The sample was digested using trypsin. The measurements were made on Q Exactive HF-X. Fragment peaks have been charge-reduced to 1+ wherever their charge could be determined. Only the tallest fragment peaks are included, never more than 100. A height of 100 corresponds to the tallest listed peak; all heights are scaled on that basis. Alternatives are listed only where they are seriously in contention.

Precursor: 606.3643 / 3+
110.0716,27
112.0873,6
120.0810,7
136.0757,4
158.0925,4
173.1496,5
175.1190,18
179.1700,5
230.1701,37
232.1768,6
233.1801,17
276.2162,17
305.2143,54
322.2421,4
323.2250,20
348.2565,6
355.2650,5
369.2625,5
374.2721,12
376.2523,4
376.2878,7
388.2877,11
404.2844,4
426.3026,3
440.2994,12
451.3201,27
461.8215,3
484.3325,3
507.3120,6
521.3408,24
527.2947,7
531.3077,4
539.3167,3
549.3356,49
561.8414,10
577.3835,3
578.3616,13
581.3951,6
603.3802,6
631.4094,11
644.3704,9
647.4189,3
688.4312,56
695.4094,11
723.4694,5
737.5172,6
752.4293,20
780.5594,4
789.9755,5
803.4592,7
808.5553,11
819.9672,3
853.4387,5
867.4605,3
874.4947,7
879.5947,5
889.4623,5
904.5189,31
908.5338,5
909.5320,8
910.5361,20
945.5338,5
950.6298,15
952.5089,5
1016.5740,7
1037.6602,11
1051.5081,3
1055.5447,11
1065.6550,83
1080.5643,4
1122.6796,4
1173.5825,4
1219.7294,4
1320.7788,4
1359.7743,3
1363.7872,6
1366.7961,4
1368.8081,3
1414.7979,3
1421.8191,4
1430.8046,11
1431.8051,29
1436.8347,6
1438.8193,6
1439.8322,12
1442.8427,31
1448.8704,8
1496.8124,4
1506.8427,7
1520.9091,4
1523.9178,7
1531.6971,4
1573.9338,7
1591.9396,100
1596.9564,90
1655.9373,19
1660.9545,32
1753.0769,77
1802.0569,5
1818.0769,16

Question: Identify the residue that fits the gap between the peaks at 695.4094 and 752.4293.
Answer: The match is glycine (G): gap 57.0199, residue mass 57.0215.

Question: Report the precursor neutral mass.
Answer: 1816.071 Da, calculated as (m/z − 1.00728) × 3.

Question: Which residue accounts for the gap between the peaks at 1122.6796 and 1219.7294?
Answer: The distance between the peaks is 97.0498, which fits the residue mass of proline (P), 97.0528.

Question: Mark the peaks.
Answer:
y1 +K(tmtpro) 451.3201
y3 +PM(ox) 695.4094
y4 +G 752.4293
y5 +D 867.4605
y8 +AAA 1080.5643
b1 +(tmtpro)-K(tmtpro) 737.5172
b1^2 369.2625
b2 +A 808.5553
b3 +A 879.5947
b3^2 440.2994
b4 +A 950.6298
b5 +D 1065.6550
b6 +G 1122.6796
b6^2 561.8414
b7 +P 1219.7294
y3-64 631.4094
y4-64 688.4312
y5-64 803.4592
y6-64 874.4947
y7-64 945.5338
y8-64 1016.5740
a2 780.5594
a5 1037.6602
whole tag 305.2143

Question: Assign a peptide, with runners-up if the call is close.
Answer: (tmtpro)-K(tmtpro)AAADGPM(ox)K(tmtpro)
P(correct): 0.90
Also possible: (tmtpro)-K(tmtpro)AAADGP(ox)MK(tmtpro) (0.05)
These differ only in where the modification sits.

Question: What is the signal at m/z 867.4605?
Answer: The peak at m/z 867.4605 is the ion y5, which here means the last 5 residues (DGPMK), charge 1+.

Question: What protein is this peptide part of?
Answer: Glyceraldehyde-3-phosphate dehydrogenase (GAPDH, A0A9F2QX93), residues 261 to 269.

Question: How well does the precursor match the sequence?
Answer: Calc. m/z 606.3639, error +0.7 ppm.

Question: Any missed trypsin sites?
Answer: Cleavage did not occur after K1; the total is 1.